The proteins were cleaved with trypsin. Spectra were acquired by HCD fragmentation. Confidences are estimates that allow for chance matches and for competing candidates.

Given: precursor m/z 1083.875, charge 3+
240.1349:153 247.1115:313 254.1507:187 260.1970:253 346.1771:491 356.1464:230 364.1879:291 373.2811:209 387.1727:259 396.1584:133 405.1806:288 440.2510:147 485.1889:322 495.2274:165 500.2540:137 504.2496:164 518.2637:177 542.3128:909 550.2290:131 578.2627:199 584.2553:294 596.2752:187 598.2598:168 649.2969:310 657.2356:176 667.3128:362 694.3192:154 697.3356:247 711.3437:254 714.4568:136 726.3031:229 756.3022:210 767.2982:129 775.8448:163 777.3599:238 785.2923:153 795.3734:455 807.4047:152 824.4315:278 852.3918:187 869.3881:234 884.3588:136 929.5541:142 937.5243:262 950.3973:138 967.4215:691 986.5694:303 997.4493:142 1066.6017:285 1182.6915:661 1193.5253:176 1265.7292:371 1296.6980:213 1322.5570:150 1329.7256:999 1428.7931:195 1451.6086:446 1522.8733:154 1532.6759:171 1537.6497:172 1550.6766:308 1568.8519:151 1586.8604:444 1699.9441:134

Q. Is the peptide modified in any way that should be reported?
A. Yes, report oxidation on M19.

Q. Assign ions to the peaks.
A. 260.1970 (y2 +LK); 373.2811 (y3 +L); 714.4568 (y6 +NNL); 929.5541 (y8 +SQ); 986.5694 (y9 +G); 542.3128 (y10^2 +P); 1182.6915 (y11 +V); 1329.7256 (y12 +M(+15.99)); 1428.7931 (y13 +V); 1586.8604 (y15 +GT); 1699.9441 (y16 +I); 364.1879 (b3 +VTY); 495.2274 (b4 +M); 596.2752 (b5 +T); 667.3128 (b6 +A); 795.3734 (b7 +Q); 852.3918 (b8 +G); 967.4215 (b9 +D); 1193.5253 (b11 +PE); 1322.5570 (b12 +E); 1451.6086 (b13 +E); 1550.6766 (b14 +V); 1066.6017 (y10-NH3); 1265.7292 (y12-CH4SO); 1522.8733 (y15-CH4SO); 1568.8519 (y15-H2O); 346.1771 (b3-H2O); 578.2627 (b5-H2O); 649.2969 (b6-H2O); 777.3599 (b7-H2O); 950.3973 (b9-NH3); 1532.6759 (b14-H2O); 247.1115 (int VM(+15.99)); 254.1507 (int VPG); 356.1464 (int PEE); 396.1584 (int TYM); 405.1806 (int GTVM(+15.99)); 485.1889 (int PEEE); 584.2553 (int PEEEV); 598.2598 (int PGSQNN)

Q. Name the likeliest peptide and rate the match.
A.
1) VTYMTAQGDPEEEVIGTVM(+15.99)VPGSQNNLLLK (almost certain)

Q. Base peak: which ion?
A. Ion: y12. m/z: 1329.7256. Corresponds to the last 12 residues (MVPGSQNNLLLK), charge 1+.